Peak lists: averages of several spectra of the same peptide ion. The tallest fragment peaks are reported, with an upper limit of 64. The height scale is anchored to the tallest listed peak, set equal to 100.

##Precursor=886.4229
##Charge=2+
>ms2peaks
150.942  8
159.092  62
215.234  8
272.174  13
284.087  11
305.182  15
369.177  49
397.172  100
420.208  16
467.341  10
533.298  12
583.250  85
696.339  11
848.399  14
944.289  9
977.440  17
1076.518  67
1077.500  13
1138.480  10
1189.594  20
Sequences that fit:
1. E(pyro)N(deam)GLWIVEAEDIDTGK	99%
Modified residues: cyclisation to pyroglutamate on E1 and deamidation on N2
Elemental formula: C78H118N18O29
Calculated mass: 1770.8312 Da
Explained intensity: 87%
From protein: Aerobic glycerol-3-phosphate dehydrogenase (glpD, P13035)
Protein positions: 178-193
Taxon: Escherichia coli
Residues whose order the peaks leave open: E1-G3, A9-D11, T14-K16
Interpreted peaks:
305.182: y3
420.208: y4
533.298: y5
848.399: y8
977.440: y9
1076.518: y10
1189.594: y11
284.087: b3
397.172: b4
583.250: b5
696.339: b6
369.177: a4
159.092: imm(W)

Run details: Taxon: Escherichia coli. The fragmentation method was HCD.